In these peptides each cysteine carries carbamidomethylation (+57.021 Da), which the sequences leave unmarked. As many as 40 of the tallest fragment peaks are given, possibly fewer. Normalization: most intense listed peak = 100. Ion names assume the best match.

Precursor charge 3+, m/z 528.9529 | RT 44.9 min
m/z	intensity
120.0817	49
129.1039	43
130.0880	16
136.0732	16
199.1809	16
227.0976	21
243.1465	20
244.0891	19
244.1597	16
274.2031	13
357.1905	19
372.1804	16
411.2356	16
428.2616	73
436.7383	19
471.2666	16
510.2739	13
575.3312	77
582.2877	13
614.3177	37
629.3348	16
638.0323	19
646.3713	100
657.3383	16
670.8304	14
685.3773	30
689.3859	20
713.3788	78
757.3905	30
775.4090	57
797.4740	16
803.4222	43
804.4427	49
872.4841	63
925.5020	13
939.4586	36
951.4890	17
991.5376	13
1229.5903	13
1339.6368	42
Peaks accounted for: y4 428.2616, y5 575.3312, y6 646.3713, y7 775.4090, y8(2+) 436.7383, b2 243.1465, b3 372.1804, b5 614.3177, b6 713.3788, b6(2+) 357.1905, y4-17 411.2356, y6-17 629.3348, y7-18 757.3905, imm(F) 120.0817
Suggested sequence: KNEIEVPEAFGPVR
Confidence in the match: secure, 99%
Chemical formula: C71H113N19O22; Monoisotopic mass: 1583.8308 Da; Precursor error: +3.9 ppm; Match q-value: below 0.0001; Observed mass: 1583.837 Da; Order not shown by the fragments: K1-N2, I4-E5, G11-R14

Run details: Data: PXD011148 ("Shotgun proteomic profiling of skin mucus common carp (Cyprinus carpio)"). Sample: Cyprinus carpio. Recorded for this sample: material: skin mucus; treatment: Ichthyophthirius multifiliis exposure by cohabitation; time: 1 day post-exposure; group: exposed 1 day. Protease used: trypsin. For these measurements the instrument was TripleTOF 5600.